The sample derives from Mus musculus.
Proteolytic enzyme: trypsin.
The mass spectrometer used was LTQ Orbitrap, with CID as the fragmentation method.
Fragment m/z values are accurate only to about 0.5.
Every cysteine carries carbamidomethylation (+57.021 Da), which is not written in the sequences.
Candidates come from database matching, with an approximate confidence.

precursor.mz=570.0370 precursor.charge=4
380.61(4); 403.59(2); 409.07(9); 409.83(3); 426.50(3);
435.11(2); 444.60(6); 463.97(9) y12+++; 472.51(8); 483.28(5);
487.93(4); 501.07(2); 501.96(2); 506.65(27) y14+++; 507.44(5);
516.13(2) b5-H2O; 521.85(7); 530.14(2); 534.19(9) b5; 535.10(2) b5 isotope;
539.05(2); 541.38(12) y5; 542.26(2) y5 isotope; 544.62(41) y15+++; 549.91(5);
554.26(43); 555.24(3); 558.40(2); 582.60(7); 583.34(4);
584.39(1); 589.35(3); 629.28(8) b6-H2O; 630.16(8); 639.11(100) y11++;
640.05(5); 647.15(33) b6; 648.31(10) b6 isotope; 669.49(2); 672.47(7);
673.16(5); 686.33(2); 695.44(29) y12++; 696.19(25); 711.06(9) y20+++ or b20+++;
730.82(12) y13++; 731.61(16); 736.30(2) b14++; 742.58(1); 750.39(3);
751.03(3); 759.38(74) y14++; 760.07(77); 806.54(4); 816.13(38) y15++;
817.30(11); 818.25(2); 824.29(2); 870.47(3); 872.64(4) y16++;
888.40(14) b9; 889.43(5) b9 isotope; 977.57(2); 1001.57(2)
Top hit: M(ox)DGDVIIGALFSVHHQPPAEK, probability 0.99
Elemental formula: C101H157N27O31S
Theoretical neutral mass: 2276.1260 Da
Share of listed intensity explained: 59%
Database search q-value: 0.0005
From protein: Metabotropic glutamate receptor 1 (Grm1, P97772)
Protein's organism: Mus musculus
Measured neutral mass: 2276.119 Da
Residues whose order the peaks leave open: M1-V5, F11-H14, H15-Q16, P17-K21